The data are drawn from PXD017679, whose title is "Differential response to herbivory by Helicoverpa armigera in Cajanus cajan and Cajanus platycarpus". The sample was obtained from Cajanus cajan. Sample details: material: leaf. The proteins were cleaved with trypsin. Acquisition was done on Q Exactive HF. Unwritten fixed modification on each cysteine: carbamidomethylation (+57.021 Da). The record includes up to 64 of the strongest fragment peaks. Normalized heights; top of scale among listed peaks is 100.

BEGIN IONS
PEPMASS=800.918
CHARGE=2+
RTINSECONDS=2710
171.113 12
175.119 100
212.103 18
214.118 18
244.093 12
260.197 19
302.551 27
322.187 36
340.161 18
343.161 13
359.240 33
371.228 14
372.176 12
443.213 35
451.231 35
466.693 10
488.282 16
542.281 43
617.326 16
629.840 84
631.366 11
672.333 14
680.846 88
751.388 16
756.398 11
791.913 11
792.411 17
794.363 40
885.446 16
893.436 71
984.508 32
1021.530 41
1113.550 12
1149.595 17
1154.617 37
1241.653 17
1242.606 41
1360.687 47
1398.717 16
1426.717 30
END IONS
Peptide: VNESGLVEREEIAR (confidence 99%)
Elemental formula: C66H113N21O25
Intensity explained: 52%
Bond coverage: 7 of 13
Protein: Glycosyltransferase (KK1_048851, A0A151UHU4)
Species: Cajanus cajan
Observed mass: 1599.821 Da
Stretches of unproven order: S4-R9, I12-A13
What each peak is:
175.12,y1+
359.24,y3+
488.28,y4+
617.33,y5+
629.84,y11++
751.39,y13++
214.12,b2+
343.16,b3+
984.51,b9+
1113.55,b10+
1242.61,b11+
1426.72,b13+
756.40,y6-NH3+
885.45,y7-NH3+
1154.62,y10-NH3+
1241.65,y11-NH3+
1398.72,a13+
791.91,p-H2O++
792.41,p-NH3++
171.11,int. GL
244.09,int. NE
372.18,int. EEI
443.21,int. EEIA